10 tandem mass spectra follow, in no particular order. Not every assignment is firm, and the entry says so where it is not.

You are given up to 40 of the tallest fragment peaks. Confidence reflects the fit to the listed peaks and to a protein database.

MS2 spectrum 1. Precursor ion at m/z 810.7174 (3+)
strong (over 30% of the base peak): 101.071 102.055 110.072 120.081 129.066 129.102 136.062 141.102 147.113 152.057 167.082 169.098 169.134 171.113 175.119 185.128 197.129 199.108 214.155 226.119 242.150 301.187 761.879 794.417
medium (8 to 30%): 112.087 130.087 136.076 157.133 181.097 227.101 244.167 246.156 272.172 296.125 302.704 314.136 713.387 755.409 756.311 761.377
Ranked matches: unassigned

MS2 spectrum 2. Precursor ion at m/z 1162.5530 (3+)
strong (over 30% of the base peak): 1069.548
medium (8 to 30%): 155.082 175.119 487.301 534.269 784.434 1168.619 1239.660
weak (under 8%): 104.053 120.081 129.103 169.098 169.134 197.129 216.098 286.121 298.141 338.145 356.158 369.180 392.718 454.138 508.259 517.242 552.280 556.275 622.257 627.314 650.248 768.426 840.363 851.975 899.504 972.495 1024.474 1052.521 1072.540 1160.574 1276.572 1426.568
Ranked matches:
#1 NGTT(ph)PVPTSGAAAAPNGTGAGSNTLAVPGMPAEAIQR with an M+1 precursor, probability 45%
#2 NGT(ph)TPVPTSGAAAAPN(deam)GTGAGSNTLAVPGMPAEAIQR, probability 25%
#3 NGT(ph)TPVPTSGAAAAPNGTGAGSNTLAVPGMPAEAIQR with an M+1 precursor, probability 15%
#4 NGT(ph)TPVPTSGAAAAPNGTGAGSN(deam)TLAVPGMPAEAIQR, probability 5%
Peak annotations, assuming the first:
175.119  y1
487.301  y4
784.434  y7
392.718  y7²⁺
972.495  y9
1069.548  y10
1168.619  y11
1239.660  y12
454.138  b4
650.248  b6
1276.572  b14
1052.521  y10-NH3
356.158  b4-H3PO4
552.280  b6-H3PO4
155.082  int. PG
169.098  int. AP
169.134  int. PV-CO
197.129  int. PV
216.098  int. NT
286.121  int. PGM
298.141  int. PAE
369.180  int. PAEA
104.053  Imm-M

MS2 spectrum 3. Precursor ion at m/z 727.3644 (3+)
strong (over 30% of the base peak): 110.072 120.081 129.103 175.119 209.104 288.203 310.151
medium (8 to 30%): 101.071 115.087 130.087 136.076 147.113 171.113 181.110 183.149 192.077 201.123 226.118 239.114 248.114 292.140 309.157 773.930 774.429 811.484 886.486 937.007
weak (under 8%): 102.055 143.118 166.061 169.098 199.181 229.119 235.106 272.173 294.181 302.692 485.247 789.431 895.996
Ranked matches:
#1 AHTPQPPFVARPPS(ph)VNDIR with an M+1 precursor, probability 80%
Peak annotations:
175.119  y1
288.203  y2
209.104  b2
310.151  b3
773.930  y14-H3PO4²⁺
886.486  y16-H3PO4²⁺
937.007  y17-H3PO4²⁺
292.140  b3-H2O
181.110  a2
143.118  int. VA-CO
171.113  int. VA
201.123  int. DI-CO
226.118  int. PQ
229.119  int. DI
239.114  int. HT
101.071  Imm-Q
110.072  Imm-H
120.081  Imm-F
774.429  y14-H3PO4²⁺ iso1

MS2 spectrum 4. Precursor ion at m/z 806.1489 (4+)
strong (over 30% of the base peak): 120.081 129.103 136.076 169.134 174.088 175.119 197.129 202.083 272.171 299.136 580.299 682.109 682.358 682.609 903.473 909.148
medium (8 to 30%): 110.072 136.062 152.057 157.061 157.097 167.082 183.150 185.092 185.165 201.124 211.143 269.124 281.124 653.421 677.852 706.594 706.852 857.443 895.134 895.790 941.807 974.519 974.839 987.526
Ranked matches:
#1 NSPVPGNIPVRPSS(ph)PGGSFRPGSFRPSSFR with an M+1 precursor, probability 20%
#2 NSPVPGNIPVRPSSPGGSFRPGSFRPS(ph)SFR with an M+1 precursor, probability 10%
#3 NSPVPGNIPVRPSSPGGS(ph)FRPGSFRPSSFR with an M+1 precursor, probability 10%
#4 NSPVPGNIPVRPS(ph)SPGGSFRPGSFRPSSFR with an M+1 precursor, probability 5%
Same sequence; the site is what is uncertain.
Peak annotations, assuming the first:
175.119  y1
580.299  y16³⁺
941.807  y26³⁺
202.083  b2
299.136  b3
281.124  b3-H2O
174.088  a2
269.124  int. PGN
120.081  Imm-F

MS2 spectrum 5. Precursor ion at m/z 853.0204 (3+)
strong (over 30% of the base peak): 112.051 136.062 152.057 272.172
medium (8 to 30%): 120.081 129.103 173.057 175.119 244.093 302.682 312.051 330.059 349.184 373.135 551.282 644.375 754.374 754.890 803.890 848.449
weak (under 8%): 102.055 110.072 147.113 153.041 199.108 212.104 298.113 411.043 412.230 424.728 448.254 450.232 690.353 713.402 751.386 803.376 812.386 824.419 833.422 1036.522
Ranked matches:
#1 DGAEIETST(ph)PGGSGT(ph)STPTVTSSTR with an M+1 precursor, probability 15%
#2 DGAEIETS(ph)T(ph)PGGSGTSTPTVTSSTR with an M+1 precursor, probability 10%
#3 DGAEIETST(ph)PGGS(ph)GTSTPTVTSSTR with an M+1 precursor, probability 10%
#4 DGAEIETS(ph)TPGGSGT(ph)STPTVTSSTR with an M+1 precursor, probability 10%
Same sequence; the site is what is uncertain.
Peak annotations, assuming the first:
175.119  y1
450.232  y4
551.282  y5
751.386  y7
848.449  y8
424.728  y8²⁺
1036.522  y10
173.057  b2
244.093  b3
373.135  b4
102.055  Imm-E

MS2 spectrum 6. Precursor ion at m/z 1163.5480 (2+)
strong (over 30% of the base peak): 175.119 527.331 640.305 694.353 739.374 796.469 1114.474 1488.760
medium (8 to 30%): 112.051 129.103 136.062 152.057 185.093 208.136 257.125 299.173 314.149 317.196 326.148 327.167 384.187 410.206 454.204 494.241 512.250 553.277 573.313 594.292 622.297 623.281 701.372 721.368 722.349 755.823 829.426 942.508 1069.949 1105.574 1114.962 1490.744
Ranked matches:
#1 S(ph)VSAGQQVPSAQYLQQQQAAR with an M+1 precursor, probability 90%
#2 SVS(ph)AGQQVPSAQYLQQQQAAR with an M+1 precursor, probability 10%
Same sequence; the site is what is uncertain.
Bond coverage: 8 of 20
Peak annotations, assuming the first:
175.119  y1
317.196  y3
573.313  y5
701.372  y6
829.426  y7
942.508  y8
1105.574  y9
1488.760  y13
327.167  b4-H3PO4
384.187  b5-H3PO4
512.250  b6-H3PO4
640.305  b7-H3PO4
739.374  b8-H3PO4
185.093  int. PS
257.125  int. QQ
314.149  int. GQQ

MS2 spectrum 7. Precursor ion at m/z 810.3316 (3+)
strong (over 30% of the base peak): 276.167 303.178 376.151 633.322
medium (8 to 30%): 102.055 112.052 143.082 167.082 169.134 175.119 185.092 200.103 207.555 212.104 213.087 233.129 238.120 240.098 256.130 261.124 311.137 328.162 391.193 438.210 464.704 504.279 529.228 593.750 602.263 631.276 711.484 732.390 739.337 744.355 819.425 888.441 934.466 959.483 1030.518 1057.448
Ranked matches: not identified

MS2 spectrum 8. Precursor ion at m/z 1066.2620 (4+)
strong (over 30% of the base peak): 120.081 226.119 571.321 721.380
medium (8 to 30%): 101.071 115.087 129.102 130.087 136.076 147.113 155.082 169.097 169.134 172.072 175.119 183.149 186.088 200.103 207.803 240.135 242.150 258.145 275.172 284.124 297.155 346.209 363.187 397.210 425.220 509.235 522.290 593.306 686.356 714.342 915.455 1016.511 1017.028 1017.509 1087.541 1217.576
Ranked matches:
#1 DVQESTSMVPNSPAIPSHIQTENY(ph)IPPVLDASSQAITDK with an M+2 precursor, probability 20%
#2 DVQESTSMVPNS(ph)PAIPSHIQTENYIPPVLDASSQAITDK with an M+2 precursor, probability 15%
#3 ATTNRMLRVAVNSFMDS(ph)LALVLEVQEEMDVDVIESEK, probability 10%
#4 DVQES(ph)TSMVPNSPAIPSHIQTENYIPPVLDASSQAITDK with an M+2 precursor, probability 5%
Peak annotations, assuming the first:
147.113  y1
363.187  y3
425.220  y8²⁺
721.380  y14²⁺
129.102  y1-H2O
130.087  y1-NH3
101.071  Imm-Q
136.076  Imm-Y

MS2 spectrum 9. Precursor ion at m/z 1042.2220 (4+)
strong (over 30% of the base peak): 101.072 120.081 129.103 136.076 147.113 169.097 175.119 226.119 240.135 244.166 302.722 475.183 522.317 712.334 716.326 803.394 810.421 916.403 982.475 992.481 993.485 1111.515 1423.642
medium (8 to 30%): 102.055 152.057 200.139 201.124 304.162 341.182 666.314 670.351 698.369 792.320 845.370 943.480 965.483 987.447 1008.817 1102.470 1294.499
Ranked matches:
#1 AKQGTES(ph)PALATSST(ph)PDKPASLAAGNEPSQEGDSSNPHIR with an M+2 precursor, probability 15%
#2 AKQGT(ph)ES(ph)PALATSSTPDKPASLAAGNEPSQEGDSSNPHIR with an M+2 precursor, probability 10%
#3 AKQGTES(ph)PALATSSTPDKPAS(ph)LAAGNEPSQEGDSSNPHIR with an M+2 precursor, probability 5%
#4 AKQGTES(ph)PALATSS(ph)TPDKPASLAAGNEPSQEGDSSNPHIR with an M+2 precursor, probability 5%
Same sequence; the site is what is uncertain.
Peak annotations, assuming the first:
175.119  y1
522.317  y4
810.421  y7
982.475  y9
1111.515  y10
1423.642  y13
712.334  y13²⁺
200.139  b2
341.182  int. PDK
101.072  Imm-Q
102.055  Imm-E

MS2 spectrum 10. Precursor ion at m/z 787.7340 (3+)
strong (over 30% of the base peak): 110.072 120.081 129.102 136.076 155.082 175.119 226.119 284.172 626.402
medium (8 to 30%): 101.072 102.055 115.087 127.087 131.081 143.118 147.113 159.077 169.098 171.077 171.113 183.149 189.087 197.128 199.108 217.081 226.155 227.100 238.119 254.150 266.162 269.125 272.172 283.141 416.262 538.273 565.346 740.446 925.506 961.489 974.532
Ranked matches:
#1 KPVFTPTTSTSAS(ph)SFNPIVAAR with an M+2 precursor, probability 25%
#2 KPVFT(ph)PTTSTSASSFNPIVAAR with an M+2 precursor, probability 25%
#3 KPVFTPTTSTS(ph)ASSFNPIVAAR with an M+2 precursor, probability 10%
Same sequence; the site is what is uncertain.
Peak annotations, assuming the first:
175.119  y1
416.262  y4
626.402  y6
740.446  y7
974.532  y9
226.155  b2
120.081  Imm-F

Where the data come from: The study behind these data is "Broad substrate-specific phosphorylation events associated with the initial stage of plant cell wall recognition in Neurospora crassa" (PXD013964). Origin (species): Neurospora crassa. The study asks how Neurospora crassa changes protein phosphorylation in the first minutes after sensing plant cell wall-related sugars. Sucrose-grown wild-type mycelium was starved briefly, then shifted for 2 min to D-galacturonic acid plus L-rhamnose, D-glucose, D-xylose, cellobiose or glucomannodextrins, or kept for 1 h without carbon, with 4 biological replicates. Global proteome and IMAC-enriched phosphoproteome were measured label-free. The protease here was trypsin. The instrument in this experiment was Q Exactive.